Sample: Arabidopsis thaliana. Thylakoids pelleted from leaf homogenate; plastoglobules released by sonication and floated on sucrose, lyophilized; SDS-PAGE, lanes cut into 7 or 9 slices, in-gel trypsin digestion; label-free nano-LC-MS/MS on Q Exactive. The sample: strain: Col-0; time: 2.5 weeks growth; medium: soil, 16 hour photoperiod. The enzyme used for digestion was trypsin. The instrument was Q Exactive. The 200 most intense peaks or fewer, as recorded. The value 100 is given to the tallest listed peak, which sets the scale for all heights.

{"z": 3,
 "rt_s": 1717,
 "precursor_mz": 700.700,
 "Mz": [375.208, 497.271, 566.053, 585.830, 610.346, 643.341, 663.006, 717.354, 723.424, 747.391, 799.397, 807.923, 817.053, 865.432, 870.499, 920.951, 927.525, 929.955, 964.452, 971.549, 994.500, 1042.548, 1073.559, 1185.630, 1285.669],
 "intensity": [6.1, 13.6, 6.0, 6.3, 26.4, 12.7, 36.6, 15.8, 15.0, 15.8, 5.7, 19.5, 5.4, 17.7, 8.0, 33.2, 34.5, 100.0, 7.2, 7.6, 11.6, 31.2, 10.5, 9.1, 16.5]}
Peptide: LKEDSEIDKDGFLINHAR
Probability correct: 99%
Close rivals: n/a
PTMs: none
Calculated mass: 2099.0647 Da
Share of listed intensity explained: 77%
Bond coverage: 11 of 17
Precursor neutral mass: 2099.078 Da
Residues whose order the peaks leave open: S5-I7, I14-R18
Fragment matches: 585.830 y10 2+, 610.346 y5, 643.341 y11 2+, 663.006 y17 3+, 723.424 y6, 799.397 y14-NH3 2+, 807.923 y14 2+, 865.432 y15 2+, 870.499 y7, 920.951 y16-H2O 2+, 927.525 y8, 929.955 y16 2+, 1042.548 y9, 1285.669 y11